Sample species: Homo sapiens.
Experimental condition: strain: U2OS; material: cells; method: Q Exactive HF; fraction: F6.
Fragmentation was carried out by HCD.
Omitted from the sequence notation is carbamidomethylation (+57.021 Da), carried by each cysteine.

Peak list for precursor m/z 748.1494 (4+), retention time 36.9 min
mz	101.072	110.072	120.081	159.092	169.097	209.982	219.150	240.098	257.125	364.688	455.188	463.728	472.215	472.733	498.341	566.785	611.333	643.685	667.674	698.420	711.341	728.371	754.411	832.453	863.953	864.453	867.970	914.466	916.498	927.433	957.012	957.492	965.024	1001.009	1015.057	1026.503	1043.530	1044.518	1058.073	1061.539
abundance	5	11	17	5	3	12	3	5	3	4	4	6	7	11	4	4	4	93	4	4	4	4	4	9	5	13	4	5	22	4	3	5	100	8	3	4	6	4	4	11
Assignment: [Carbamyl]-ANSRKQFSVPPAPTRPSCPAVAEIPLR
Chance of being right: 90%
Alternatives: none
Modifications: carbamylation on the N-terminus | Chemical formula: C130H213N41O38S | Calculated monoisotopic mass: 2988.5716 Da | Matched intensity: 65% | Taxon: Homo sapiens | Observed mass: 2988.568 Da
Annotation: imm(Q) (101.072); imm(F) (120.081); internal PA (169.097); y4 (498.341); y17^3+ (611.333); y18^3+ (643.685); y6 (698.420); y15^2+ (832.453); y16^2+ (867.970); y17^2+ (916.498); y18^2+ (965.024); b9-18 (1043.530); b9-17 (1044.518); y20^2+ (1058.073)